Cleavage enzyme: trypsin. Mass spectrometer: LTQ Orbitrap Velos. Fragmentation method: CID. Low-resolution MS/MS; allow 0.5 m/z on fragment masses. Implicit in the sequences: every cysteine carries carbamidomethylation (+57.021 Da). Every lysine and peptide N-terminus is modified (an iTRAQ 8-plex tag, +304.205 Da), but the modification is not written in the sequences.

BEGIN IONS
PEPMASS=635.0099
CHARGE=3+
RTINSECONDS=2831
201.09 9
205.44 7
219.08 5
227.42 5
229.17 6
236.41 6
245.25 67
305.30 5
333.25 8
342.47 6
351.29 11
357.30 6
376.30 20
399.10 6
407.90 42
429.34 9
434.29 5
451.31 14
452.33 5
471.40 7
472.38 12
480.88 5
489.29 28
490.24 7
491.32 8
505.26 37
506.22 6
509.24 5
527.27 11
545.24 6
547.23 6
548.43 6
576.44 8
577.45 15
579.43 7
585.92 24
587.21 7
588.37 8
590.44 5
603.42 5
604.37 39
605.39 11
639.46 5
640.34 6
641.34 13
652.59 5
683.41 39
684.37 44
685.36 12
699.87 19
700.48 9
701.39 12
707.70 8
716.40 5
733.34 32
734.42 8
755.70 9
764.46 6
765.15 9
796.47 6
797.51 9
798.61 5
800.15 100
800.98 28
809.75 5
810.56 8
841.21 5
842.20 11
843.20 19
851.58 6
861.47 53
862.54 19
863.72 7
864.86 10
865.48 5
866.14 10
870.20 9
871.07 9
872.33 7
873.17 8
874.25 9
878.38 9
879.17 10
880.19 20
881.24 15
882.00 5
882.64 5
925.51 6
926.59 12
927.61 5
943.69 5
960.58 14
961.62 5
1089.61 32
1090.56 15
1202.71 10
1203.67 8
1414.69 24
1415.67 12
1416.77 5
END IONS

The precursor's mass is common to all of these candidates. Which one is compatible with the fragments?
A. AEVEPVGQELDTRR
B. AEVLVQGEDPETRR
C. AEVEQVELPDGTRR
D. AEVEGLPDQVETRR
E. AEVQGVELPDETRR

C
A count of matched b and y ions gives 9 for A, 7 for B, 20 for C, 9 for D and 7 for E.

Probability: 99%
Labelled peaks:
245.25 y(4) 2+
861.47 b(5)
684.37 y(6)-NH3
407.90 y(7) 2+
683.41 y(6)-H2O
604.37 y(5) or b(3)
505.26 b(2)
1089.61 b(7)
733.34 b(4)
489.29 y(4)
585.92 y(10) 2+
1414.69 b(10)
376.30 b(1)
699.87 y(12) 2+
862.54 b(5) isotope
1090.56 b(7) isotope
960.58 b(6)
641.34 b(9)-H2O 2+ or y(11)-H2O 2+
685.36 y(6)-NH3 isotope
701.39 y(6)
1415.67 b(10) isotope
472.38 y(8) 2+
351.29 y(6) 2+
864.86 b(13) 2+
1202.71 b(8)
1203.67 b(8) isotope
576.44 a(3)
734.42 b(4) isotope
490.24 y(4) isotope
764.46 y(13) 2+
796.47 y(7)-H2O
506.22 b(2) isotope
925.51 y(8)-H2O
961.62 b(6) isotope